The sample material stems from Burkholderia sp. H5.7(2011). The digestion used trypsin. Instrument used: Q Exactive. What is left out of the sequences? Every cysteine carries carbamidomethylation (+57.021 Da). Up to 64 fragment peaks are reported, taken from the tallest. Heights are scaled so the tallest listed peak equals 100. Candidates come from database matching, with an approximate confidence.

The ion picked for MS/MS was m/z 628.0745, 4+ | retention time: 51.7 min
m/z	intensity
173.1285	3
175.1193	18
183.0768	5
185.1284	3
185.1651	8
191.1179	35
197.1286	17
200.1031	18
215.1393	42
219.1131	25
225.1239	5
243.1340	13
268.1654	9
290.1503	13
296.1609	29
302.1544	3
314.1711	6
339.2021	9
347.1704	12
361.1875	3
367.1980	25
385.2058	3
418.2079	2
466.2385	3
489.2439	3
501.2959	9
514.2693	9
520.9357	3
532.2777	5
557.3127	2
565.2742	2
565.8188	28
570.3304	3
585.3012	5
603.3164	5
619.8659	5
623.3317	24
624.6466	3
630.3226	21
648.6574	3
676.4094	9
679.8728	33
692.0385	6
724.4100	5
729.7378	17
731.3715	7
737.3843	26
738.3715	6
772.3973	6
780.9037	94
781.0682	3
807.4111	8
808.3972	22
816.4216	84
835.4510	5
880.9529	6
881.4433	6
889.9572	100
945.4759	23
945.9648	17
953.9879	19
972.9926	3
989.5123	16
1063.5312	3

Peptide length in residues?
The peptide is 22 residues long.

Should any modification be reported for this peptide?
No.

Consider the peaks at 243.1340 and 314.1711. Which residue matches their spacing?
Gap: 71.0371 | Match: alanine (A) | Residue mass: 71.0371

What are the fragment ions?
y1 +R (175.12), y8++ (501.30), y9++ +E (565.82), y10++ +D (623.33), y11++ +L (679.87), y12++ +D (737.38), y13++ +S (780.90), y13+++ (520.94), y14++ +A (816.42), y15++ +F (889.96), y16++ +Q (953.99), y17++ +A (989.51), b2 +EL (243.13), b3 +A (314.17), b4 +A (385.21), b5 +F (532.28), b6 +A (603.32), b7 +Q (731.37), y13-NH3++ (772.40), y14-H2O++ (807.41), y15-H2O++ (880.95), y15-NH3++ (881.44), y16-NH3++ (945.48), b2-H2O (225.12), b3-H2O (296.16), b4-H2O (367.20), b5-H2O (514.27), b6-H2O (585.30), a2 (215.14), int(LA) (185.13), int(AF-CO) (191.12), int(AQ) (200.10), int(AF) (219.11), int(AAF) (290.15), int(FAQ) (347.17), int(AAFA) (361.19), int(AFAQ) (418.21)

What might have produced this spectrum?
ELAAFAQFASDLDEATRKQLER [near certain]